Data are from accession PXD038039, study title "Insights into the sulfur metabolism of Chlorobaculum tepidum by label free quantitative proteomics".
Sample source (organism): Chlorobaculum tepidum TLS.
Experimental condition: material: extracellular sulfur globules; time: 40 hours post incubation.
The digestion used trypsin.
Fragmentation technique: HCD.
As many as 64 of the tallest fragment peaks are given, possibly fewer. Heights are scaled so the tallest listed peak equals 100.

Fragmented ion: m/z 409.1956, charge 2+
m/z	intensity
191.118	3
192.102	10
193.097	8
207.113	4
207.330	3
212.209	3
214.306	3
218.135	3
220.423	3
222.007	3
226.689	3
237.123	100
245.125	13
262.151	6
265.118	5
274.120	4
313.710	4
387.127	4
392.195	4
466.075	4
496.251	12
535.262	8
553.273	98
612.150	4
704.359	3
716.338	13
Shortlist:
* TYGSFSR: 0.99
Elemental formula: C36H52N10O12 | Calculated monoisotopic mass: 816.3766 Da | Precursor error: +0.0 ppm | Share of listed intensity explained: 79% | Bonds covered: 4 of 6 | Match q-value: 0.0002 | Source protein: Heat shock protein, HSP20 family (CT0644, Q8KEP2) | Organism: Chlorobaculum tepidum | Order taken from the database: S4-F5, S6-R7
Fragment annotation: 237.123: a2, 245.125: y2-NH3, 262.151: y2, 265.118: b2, 392.195: y3-NH3, 496.251: y4, 535.262: y5-H2O, 553.273: y5, 716.338: y6